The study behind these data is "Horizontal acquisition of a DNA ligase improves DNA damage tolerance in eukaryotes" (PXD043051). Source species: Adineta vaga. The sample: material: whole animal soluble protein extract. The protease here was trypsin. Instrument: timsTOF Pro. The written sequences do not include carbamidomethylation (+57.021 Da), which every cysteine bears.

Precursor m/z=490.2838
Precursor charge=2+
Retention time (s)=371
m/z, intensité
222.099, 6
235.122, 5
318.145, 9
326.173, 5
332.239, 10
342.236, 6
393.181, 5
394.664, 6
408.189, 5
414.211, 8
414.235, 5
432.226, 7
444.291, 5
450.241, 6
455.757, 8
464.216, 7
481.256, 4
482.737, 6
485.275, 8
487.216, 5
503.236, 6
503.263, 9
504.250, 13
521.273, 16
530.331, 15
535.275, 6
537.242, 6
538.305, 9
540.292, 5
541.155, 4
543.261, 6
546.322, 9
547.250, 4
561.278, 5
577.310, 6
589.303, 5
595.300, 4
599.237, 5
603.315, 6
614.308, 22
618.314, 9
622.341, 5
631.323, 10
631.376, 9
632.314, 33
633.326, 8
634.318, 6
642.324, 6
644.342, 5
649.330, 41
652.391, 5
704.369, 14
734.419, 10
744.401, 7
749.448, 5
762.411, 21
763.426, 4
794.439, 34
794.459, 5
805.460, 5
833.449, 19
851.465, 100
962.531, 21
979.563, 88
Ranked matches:
- KGYTAQLAK (near certain, 99%)
Modifications: none | Molecular formula: C44H74N12O13 | Monoisotopic mass: 978.5498 Da | Precursor error: +3.3 ppm | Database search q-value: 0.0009 | Residues whose order the peaks leave open: none
Annotation:
mz,ion
414.24,TAQL internal
432.23,b4-H2O
450.24,b4
464.22,YTAQ internal
503.26,b5-H2O
504.25,b5-NH3
521.27,b5
530.33,y5
631.32,b6-H2O
631.38,y6
632.31,b6-NH3
649.33,b6
734.42,a7
744.40,b7-H2O
762.41,b7
794.44,y7
805.46,a8
833.45,b8
851.47,y8
979.56,p